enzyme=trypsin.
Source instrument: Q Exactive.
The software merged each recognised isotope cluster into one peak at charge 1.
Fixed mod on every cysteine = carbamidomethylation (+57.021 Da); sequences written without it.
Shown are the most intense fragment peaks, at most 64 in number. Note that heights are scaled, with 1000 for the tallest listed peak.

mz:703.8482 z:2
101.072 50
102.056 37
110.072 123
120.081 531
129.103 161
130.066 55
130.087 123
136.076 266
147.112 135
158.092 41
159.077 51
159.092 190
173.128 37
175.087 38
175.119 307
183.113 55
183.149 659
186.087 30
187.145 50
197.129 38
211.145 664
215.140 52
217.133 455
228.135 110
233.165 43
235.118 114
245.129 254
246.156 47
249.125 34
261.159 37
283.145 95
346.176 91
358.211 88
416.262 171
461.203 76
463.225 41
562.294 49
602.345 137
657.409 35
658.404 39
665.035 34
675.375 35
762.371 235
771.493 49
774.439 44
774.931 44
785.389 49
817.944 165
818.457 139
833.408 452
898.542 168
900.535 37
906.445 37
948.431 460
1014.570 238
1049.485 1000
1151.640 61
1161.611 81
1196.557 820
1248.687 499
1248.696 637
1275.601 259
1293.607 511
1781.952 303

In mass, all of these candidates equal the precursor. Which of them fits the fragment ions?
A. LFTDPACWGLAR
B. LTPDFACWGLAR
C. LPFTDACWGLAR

C fits best. Matches (b and y ions) = 8 for A, 8 for B and 12 for C.

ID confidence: 0.99
Assigned peaks:
- y9, 1049.485
- y10, 1196.557
- b2, 211.145
- a2, 183.149
- immonium F, 120.081
- y11, 1293.607
- y8, 948.431
- internal PF-CO, 217.133
- y7, 833.408
- y1, 175.119
- y11-H2O, 1275.601
- internal PF, 245.129
- y6, 762.371
- immonium W, 159.092
- y4, 416.262
- y5, 602.345
- internal PFT, 346.176
- b3, 358.211
- internal PFTD, 461.203
- y2, 246.156
- y1-NH3, 158.092
- internal FT, 249.125